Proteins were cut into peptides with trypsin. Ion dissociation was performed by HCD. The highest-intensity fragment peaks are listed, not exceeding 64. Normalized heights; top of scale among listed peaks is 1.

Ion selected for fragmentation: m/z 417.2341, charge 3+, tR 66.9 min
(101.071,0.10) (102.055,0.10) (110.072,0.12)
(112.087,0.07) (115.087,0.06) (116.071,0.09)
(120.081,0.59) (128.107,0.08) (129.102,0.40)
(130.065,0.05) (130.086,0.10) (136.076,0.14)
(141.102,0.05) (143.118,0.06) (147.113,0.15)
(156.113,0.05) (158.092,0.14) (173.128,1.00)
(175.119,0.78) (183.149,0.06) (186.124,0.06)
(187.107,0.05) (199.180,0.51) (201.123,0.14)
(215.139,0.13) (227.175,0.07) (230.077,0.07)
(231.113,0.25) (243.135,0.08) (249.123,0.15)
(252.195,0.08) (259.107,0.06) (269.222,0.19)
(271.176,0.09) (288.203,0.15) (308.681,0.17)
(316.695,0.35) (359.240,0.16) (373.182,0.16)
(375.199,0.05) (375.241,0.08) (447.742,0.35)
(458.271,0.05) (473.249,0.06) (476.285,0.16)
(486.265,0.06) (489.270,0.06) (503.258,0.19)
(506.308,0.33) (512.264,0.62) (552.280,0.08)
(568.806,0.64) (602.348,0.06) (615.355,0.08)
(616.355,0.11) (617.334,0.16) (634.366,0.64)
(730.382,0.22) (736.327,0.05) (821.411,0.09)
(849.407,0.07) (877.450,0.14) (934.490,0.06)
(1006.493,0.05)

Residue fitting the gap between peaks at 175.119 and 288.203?
The gap equals 113.084 and corresponds to leucine or isoleucine (L/I), which has a residue mass of 113.084.

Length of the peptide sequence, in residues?
A total of 10 residues.

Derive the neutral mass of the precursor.
1248.680 Da, the result of (m/z minus 1.00728) times 3.

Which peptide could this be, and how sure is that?
LLEFDRTSIR (prob. 99%)

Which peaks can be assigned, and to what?
  102.055 imm. E
  112.087 imm. R-17
  120.081 imm. F
  158.092 y1-17
  173.128 internal SI-28
  175.119 y1
  199.180 a2
  201.123 internal SI
  215.139 internal LE-28
  227.175 b2
  243.135 internal LE
  271.176 y2-17
  288.203 y2
  316.695 y5(2+)
  373.182 internal DRT
  447.742 y7(2+)
  458.271 y4-18
  476.285 y4
  503.258 y8-18(2+)
  512.264 y8(2+)
  568.806 y9(2+)
  615.355 y5-17
  730.382 y6-17
  877.450 y7-17
  1006.493 y8-17

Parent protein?
Activating signal cointegrator 1 (TRIP4, Q15650), residues 269 to 278.